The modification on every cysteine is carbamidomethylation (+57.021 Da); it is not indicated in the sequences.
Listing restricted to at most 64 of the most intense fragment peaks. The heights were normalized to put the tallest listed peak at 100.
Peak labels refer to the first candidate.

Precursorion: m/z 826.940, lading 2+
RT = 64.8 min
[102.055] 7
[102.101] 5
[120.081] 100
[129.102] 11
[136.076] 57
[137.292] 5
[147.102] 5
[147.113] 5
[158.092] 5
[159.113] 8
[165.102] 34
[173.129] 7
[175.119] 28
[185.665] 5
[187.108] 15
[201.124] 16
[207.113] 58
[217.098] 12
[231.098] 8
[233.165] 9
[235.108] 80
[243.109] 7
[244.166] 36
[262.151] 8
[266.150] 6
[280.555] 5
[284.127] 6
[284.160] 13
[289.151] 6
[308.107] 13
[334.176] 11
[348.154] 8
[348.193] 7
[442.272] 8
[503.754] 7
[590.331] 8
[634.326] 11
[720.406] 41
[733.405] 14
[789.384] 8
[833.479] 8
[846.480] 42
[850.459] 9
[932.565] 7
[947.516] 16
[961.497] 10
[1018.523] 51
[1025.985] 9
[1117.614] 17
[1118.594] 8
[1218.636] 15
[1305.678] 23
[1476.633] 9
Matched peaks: 175.119: y1, 262.151: y2, 634.326: y5, 733.405: y6, 846.480: y7, 961.497: y8, 1018.523: y9, 1117.614: y10, 1218.636: y11, 1305.678: y12, 235.108: b2, 348.193: b3, 1118.594: b11, 158.092: y1-17, 217.098: b2-18, 789.384: b8-18, 207.113: a2, 173.129: internal-LS-28, 201.124: internal-LS, 136.076: Imm-Y
Matches: {"AYLSTVGDIVVCLSR": "secure"}
Mods: only the fixed ones; Calculated monoisotopic mass: 1651.8603 Da; Cleavages seen: 12 of 14; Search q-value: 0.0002

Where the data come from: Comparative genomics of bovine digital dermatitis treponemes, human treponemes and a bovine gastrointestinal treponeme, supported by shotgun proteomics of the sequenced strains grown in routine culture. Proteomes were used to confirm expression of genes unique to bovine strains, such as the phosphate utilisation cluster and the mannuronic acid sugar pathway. Recorded for this sample: organism: Treponema pedis; material: cell pellet. Proteolytic enzyme: trypsin. The spectra were recorded on Q Exactive.